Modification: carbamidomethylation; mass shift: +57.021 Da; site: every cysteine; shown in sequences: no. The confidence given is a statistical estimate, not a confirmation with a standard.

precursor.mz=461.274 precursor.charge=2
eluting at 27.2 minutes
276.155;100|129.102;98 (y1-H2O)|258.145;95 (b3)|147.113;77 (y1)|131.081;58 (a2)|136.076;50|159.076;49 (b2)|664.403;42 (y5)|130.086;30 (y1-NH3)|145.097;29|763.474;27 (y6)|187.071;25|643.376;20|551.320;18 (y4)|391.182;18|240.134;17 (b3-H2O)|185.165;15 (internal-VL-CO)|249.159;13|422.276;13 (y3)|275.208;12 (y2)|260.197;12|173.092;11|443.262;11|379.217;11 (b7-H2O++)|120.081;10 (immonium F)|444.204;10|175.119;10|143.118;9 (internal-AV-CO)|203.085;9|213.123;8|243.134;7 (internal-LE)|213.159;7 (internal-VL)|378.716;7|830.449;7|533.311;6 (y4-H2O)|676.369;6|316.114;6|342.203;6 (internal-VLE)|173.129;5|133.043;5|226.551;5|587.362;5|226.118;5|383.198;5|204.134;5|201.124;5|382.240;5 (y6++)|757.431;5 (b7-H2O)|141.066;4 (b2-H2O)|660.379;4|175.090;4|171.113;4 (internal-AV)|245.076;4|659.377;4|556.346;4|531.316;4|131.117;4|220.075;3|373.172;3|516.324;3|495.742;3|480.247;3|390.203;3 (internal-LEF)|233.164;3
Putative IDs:
1) SAVLEFKK, probability 99%
Mods: none | Theoretical neutral mass: 920.5331 Da | Intensity explained: 59% | Cleavages seen: 6 of 7 | Source protein: GLUG motif-containing protein (Ferpe_1998, H9UEV3) | Position in protein: 155-162 | Neutral mass: 920.533 Da

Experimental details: The sample was sourced from Fervidobacterium pennivorans DSM 9078. Recorded for this sample: strain: DSM 9078; genome: CP003260. Protease used: trypsin. MS/MS acquired on Orbitrap Exploris 480.